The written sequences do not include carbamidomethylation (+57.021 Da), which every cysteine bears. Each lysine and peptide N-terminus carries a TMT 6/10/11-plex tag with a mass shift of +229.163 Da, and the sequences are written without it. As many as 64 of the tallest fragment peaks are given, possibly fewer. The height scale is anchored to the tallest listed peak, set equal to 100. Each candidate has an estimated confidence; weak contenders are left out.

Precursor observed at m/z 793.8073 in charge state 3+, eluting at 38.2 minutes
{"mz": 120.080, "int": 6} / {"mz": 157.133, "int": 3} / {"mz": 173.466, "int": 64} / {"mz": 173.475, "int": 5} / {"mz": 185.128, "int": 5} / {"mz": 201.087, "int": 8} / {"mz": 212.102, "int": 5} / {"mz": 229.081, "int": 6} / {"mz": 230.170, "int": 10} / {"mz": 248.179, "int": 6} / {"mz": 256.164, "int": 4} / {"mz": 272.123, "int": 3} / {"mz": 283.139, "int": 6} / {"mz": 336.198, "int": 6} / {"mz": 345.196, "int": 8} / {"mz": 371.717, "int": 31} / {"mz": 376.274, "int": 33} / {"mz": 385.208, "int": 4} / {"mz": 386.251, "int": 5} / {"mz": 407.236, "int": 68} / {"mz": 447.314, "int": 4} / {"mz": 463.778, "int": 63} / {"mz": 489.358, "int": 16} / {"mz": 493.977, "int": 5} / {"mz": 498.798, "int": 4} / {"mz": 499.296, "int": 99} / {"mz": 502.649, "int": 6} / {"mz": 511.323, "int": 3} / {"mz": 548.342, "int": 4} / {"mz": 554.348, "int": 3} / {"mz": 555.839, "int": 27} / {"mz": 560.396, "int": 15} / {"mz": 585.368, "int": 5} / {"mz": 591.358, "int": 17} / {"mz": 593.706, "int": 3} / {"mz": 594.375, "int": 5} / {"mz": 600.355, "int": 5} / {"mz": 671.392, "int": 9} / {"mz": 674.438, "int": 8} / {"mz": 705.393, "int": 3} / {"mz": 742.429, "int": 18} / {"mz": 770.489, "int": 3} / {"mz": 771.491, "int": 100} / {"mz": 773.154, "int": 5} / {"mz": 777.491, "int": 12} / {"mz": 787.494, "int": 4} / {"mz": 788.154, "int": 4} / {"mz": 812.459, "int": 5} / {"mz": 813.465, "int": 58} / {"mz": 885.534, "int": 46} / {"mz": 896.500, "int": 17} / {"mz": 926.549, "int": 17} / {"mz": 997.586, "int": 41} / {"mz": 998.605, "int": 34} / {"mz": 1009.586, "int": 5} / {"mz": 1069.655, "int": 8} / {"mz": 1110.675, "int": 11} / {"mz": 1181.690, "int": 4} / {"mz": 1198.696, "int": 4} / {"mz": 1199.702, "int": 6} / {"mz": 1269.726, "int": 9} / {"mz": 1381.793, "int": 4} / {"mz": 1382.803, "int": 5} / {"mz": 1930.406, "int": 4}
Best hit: N(+0.98)AAIAAALAIAEAINPNAIK
Confidence: 99%
Other contenders: none in contention
Mods: deamidation on N1
Molecular formula: C101[13C]8H185N25[15N]2O31
Mass error: +2.6 ppm
Share of listed intensity explained: 47%
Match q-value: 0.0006
Protein match: Elongation factor 3 (CTHT_0030910, G0S468)
Residues: 121-140
Taxon: Chaetomium thermophilum
Order not fixed by the main ion series: A2-I4
Explained peaks: y5 = 771.491, b7 = 813.465, y6 = 885.534, b9 = 997.586, y1 = 376.274, b6 = 742.429, b8 = 926.549, y2 = 489.358, y3 = 560.396, b10 = 1110.675, whole tag = 230.170, b5 = 671.392, y10 = 1269.726, y8 = 1069.655, b1 = 345.196, int(AE) = 201.087, y4 = 674.438, y9 M+1 = 1199.702, int(PNA) = 283.139, b13 M+1 = 1382.803, int(NP) = 212.102, y19-NH3 2+ = 1009.586, y5 2+ = 386.251, b4 = 600.355, int(AI) = 185.128, y9 = 1198.696, b13 = 1381.793, int(AIAE) = 385.208, int(AAI) = 256.164, int(AEA) = 272.123, int(AI-CO) = 157.133

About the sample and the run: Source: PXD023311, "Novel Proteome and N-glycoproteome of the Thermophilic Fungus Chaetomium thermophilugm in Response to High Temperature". Sample: Thermochaetoides thermophila. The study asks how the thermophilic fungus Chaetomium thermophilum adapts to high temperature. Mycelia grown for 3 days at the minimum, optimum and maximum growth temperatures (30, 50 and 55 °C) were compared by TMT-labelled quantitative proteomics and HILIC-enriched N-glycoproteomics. The sample: strain: CGMCC 3.17990; material: mycelium; medium: CCM medium; time: 3 days growth; temperature: 30, 50 and 55 °C mixed in one TMT set; fraction: 1. Protein digestion was performed with trypsin. The mass spectrometer used was Q Exactive Plus, with HCD as the fragmentation method.